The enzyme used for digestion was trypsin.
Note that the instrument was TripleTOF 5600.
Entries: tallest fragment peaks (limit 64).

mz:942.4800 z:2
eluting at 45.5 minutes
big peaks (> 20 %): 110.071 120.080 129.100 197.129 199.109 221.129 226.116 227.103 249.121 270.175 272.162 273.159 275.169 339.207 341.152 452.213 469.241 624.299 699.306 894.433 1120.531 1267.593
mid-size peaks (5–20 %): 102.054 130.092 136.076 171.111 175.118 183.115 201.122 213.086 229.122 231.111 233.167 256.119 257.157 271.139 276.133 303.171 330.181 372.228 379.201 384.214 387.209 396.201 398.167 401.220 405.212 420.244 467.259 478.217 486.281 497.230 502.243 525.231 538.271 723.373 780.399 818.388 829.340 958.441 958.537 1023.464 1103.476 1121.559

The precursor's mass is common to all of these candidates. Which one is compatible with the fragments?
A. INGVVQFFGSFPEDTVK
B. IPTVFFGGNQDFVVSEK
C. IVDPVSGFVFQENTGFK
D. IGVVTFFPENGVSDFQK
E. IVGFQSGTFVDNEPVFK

D
The counts of b and y ions that match are 0 for A, 0 for B, 0 for C, 9 for D and 0 for E.

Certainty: very high, 99%
Identified fragments: E immonium (102.054), F immonium (120.080), b2 (171.111), internal-NGV (271.139), y2 (275.169), internal-PENG (398.167), y3-NH3 (405.212), y5 (624.299), y6 (723.373), y7 (780.399), y8 (894.433), y9 (1023.464), y10 (1120.531), y11 (1267.593)